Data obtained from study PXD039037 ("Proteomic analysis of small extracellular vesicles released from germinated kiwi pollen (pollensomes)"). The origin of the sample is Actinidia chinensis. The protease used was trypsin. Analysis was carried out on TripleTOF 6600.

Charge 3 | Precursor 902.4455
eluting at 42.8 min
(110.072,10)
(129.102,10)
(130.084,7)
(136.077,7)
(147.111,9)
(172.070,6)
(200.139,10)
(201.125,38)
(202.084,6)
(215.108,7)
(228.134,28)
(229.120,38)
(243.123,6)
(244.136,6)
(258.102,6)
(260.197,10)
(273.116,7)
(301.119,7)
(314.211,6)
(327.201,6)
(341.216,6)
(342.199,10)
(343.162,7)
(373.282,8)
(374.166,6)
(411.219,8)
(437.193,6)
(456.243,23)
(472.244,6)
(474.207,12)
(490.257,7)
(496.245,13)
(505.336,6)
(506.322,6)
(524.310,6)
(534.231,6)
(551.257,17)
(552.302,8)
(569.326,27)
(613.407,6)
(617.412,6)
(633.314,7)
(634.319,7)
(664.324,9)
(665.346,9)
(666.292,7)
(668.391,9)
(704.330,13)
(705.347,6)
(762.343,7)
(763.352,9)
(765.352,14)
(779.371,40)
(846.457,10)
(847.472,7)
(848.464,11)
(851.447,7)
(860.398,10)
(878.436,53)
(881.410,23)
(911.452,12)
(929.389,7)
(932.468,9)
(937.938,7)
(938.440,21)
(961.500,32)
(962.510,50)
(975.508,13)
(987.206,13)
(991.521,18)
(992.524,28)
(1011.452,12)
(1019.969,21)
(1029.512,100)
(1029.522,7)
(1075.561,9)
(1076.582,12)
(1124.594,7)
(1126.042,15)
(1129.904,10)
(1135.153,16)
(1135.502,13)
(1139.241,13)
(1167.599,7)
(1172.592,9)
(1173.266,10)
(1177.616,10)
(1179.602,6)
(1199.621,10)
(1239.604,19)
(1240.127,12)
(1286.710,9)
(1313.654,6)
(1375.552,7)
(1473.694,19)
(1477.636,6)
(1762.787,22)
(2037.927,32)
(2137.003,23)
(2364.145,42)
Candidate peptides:
#1 DILNLVYIC[Carbamidomethyl]QC[Carbamidomethyl]NGLPEVAHYWK, probability 0.99
Mods: carbamidomethylation on C9 and carbamidomethylation on C11
Chemical formula: C123H185N31O34S2
Precursor mass error: +0.2 ppm
Explained intensity: 36%
Bonds covered: 14 of 21
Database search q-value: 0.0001
Protein match: UDP-glucose 6-dehydrogenase (CEY00_Acc31472, A0A2R6PBQ6)
Position in protein: 276-297
Precursor neutral mass: 2704.315 Da
Residues the ladder does not order: D1-I2, C9-Q10, G13-L14, E16-A18, H19-W21
Ions assigned: immonium H at 110.072 | y1-18 at 129.102 | y1-17 at 130.084 | immonium Y at 136.077 | y1 at 147.111 | a2 at 201.125 | b2 at 229.120 | a3 at 314.211 | int(NLV) at 327.201 | int(ILN) at 341.216 | b3 at 342.199 | b4 at 456.243 | b5-17 at 552.302 | b5 at 569.326 | y4 at 633.314 | b6 at 668.391 | y14^2 at 881.410 | y7 at 932.468 | y15^2 at 937.938 | y8 at 1029.512 | y9-18 at 1124.594 | y10 at 1199.621 | y11 at 1313.654 | y12 at 1473.694 | y16 at 2037.927 | y17 at 2137.003 | y19 at 2364.145